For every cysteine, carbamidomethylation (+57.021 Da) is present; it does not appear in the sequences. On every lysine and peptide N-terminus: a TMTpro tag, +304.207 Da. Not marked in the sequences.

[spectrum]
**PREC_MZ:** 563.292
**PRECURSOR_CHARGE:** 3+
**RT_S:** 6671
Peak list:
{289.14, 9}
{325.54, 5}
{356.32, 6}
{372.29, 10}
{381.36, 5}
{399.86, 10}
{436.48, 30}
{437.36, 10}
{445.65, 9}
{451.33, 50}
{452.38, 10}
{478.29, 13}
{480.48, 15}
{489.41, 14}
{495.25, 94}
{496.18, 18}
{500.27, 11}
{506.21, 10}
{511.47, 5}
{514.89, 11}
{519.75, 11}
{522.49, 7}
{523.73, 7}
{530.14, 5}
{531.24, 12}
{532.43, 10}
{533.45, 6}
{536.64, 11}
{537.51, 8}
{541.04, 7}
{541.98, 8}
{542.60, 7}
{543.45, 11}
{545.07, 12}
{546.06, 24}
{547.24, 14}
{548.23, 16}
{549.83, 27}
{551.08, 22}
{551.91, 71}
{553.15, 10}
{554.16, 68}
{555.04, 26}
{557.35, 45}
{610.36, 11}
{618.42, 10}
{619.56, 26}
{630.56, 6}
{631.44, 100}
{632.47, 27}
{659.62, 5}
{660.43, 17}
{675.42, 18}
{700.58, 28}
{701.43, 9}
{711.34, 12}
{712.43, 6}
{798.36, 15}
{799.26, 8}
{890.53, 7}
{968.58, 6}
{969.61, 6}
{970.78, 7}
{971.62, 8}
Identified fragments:
y2 289.14
y5 2+ 356.32
y6 2+ 399.86
y3 436.48
y3 isotope 437.36
b6-H2O 2+ 480.48
b6 2+ 489.41
y8 2+ 514.89
b2 531.24
b7-H2O 2+ 554.16
prec-H2O 3+ 557.35
b3 660.43
b9 2+ 700.58
y5 711.34
y5 isotope 712.43
y6 798.36
y6 isotope 799.26
b5 890.53
Possible identities:
  LLETESFQM(ox)NR - 0.99
Modified residues: oxidation on M9
Chemical formula: C66[13C]7H119N17[15N]2O24S
Calculated monoisotopic mass: 1686.8572 Da
Intensity explained: 29%
Cleavages seen: 6 of 10
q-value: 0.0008
From protein: Acetyl-CoA carboxylase 1 (ACACA, Q13085)
Precursor neutral mass: 1686.854 Da
Order not fixed by the main ion series: L1-L2, T4-E5, F7-Q8, N10-R11

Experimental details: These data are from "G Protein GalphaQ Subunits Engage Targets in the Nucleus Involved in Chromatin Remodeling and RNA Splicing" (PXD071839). Sample organism: Homo sapiens. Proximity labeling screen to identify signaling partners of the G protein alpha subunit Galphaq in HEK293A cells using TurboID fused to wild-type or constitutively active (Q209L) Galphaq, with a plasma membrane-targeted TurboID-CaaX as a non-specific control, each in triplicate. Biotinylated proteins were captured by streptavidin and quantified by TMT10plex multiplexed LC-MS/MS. Digested with trypsin. The fragmentation method was CID, and the measurements were made on Orbitrap Fusion. Fragment m/z values are accurate only to about 0.5.